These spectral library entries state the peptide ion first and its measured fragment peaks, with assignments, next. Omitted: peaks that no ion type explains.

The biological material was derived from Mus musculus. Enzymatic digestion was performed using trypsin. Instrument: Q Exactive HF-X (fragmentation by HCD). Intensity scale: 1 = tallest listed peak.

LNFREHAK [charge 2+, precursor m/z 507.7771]
84.081	0.61 <K-NH3 immonium>
86.097	0.35 <L/I immonium>
101.108	0.09 <K immonium>
129.102	1.00 <y1-H2O>
130.087	0.12 <y1-NH3>
147.113	0.22 <y1>
200.140	0.16 <a2>
218.150	0.14 <y2>
228.134	0.05 <b2>
355.208	0.02 <y3>
385.209	0.18 <y6-H2O++>
399.206	0.11 <b6++>
451.237	0.06 <y7++>
498.776	0.11 <prec-H2O++>
623.331	0.01 <y5-NH3>
632.355	0.02 <a5>
640.353	0.01 <y5>
660.345	0.03 <b5>
769.409	0.06 <y6-H2O>
787.421	0.06 <y6>
797.406	0.09 <b6>
840.446	0.03 <a7>
868.445	0.07 <b7>
901.469	0.03 <y7>
Reliability: confident, 99%